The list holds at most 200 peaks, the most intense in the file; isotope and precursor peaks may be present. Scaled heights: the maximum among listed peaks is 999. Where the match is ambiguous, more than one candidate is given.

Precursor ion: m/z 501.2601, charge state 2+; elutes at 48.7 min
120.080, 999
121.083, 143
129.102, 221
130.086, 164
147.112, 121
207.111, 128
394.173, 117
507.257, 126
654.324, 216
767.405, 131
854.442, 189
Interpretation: FSLFLSC[+57.0215]K
Reliability: 99%
Modified residues: carbamidomethylation on C7 | Calculated mass: 1000.5052 Da | Mass error: +0.5 ppm | Backbone bonds with an ion: 6 of 7 | Taxon: Caenorhabditis elegans | Neutral mass: 1000.506 Da | Residues the ladder does not order: S6-C7
Peak identities: imm. F = 120.080, imm. F isotope = 121.083, y1-H2O = 129.102, y1-NH3 = 130.086, y1 = 147.112, a2 = 207.111, y3 = 394.173, y4 = 507.257, y5 = 654.324, y6 = 767.405, y7 = 854.442

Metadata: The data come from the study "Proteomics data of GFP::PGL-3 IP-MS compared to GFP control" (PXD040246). Species: Caenorhabditis elegans. Experimental condition: material: embryos; treatment: heat stress (26 °C); extract: GFP-Trap immunoprecipitation. The proteins were cleaved with trypsin. Instrument and fragmentation method: Orbitrap Exploris 480, HCD.